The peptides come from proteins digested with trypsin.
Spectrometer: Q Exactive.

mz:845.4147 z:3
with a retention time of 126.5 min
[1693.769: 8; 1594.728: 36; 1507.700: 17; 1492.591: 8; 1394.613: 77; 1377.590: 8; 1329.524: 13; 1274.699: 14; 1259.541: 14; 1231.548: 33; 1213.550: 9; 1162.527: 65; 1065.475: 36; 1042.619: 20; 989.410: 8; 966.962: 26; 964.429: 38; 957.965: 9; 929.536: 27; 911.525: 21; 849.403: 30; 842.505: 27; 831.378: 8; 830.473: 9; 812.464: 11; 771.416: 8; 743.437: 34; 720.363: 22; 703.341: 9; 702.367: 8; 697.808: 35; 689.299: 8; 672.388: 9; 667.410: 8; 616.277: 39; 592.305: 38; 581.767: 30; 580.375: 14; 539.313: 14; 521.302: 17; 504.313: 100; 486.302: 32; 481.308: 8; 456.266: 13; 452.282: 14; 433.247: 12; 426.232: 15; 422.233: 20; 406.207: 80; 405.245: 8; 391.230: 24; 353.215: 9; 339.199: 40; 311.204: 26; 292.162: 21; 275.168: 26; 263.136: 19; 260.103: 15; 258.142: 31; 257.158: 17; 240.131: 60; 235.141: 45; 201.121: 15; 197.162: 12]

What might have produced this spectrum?
- VYKLPAAVSLYS[+79.9663]PTDEQSVMQK, confident, 99%

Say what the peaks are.
201.121 → int SL
235.141 → a2
240.131 → int PAA
257.158 → y2-H2O
258.142 → y2-NH3
260.103 → int MQ
263.136 → b2
275.168 → y2
292.162 → int YK
339.199 → int PAAV
353.215 → int LPAA
391.230 → b3
405.245 → int YKL
406.207 → y3
426.232 → int PAAVS
456.266 → b9-H2O²⁺
486.302 → b4-H2O
504.313 → b4
539.313 → int PAAVSL
581.767 → y10²⁺
592.305 → y5
616.277 → y11-H3PO4²⁺
697.808 → y12-H3PO4²⁺
703.341 → y6-NH3
720.363 → y6
743.437 → b7
842.505 → b8
849.403 → y7
911.525 → b9-H2O
929.536 → b9
964.429 → y8
966.962 → y18-H3PO4²⁺
1042.619 → b10
1065.475 → y9
1162.527 → y10
1231.548 → y11-H3PO4
1274.699 → b12-H3PO4
1329.524 → y11
1394.613 → y12-H3PO4
1492.591 → y12
1507.700 → y13-H3PO4
1594.728 → y14-H3PO4

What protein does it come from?
Protein piccolo (Pclo, Q9JKS6, Rattus norvegicus), residues 1830 to 1851.